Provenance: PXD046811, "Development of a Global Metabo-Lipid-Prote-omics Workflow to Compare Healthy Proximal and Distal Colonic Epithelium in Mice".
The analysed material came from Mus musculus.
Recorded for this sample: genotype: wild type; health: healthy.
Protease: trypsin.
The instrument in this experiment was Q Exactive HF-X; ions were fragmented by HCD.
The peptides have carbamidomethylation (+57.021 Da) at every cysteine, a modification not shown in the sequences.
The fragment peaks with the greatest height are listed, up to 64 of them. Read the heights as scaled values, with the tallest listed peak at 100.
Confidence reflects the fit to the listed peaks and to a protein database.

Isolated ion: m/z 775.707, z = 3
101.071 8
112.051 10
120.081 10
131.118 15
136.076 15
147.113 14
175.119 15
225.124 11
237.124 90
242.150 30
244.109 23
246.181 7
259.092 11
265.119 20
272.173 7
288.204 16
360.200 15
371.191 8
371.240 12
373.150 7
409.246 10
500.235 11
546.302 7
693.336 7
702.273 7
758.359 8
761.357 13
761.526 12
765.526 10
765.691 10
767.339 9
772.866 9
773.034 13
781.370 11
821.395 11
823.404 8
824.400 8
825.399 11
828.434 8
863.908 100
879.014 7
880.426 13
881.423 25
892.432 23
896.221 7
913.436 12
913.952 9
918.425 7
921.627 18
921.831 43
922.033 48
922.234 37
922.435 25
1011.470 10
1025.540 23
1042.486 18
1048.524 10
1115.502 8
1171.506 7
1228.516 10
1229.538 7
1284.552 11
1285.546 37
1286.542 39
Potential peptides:
#1 LQEEVPSEEQMPQEKGDVPR (90%)
Theoretical neutral mass: 2324.0954 Da
Explained intensity: 24%
Backbone bonds with an ion: 8 of 19
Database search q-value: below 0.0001
Order not shown by the fragments: L1-Q2, P6-M11, P12-D17
Annotation: 101.071: imm. Q | 175.119: y1 | 225.124: b2-NH3 | 242.150: b2 | 272.173: y2 | 371.191: b3 | 371.240: y3 | 500.235: b4 | 702.273: internal PSEEQM | 863.908: y15++ | 913.436: y16++ | 1025.540: y9 | 1042.486: y18++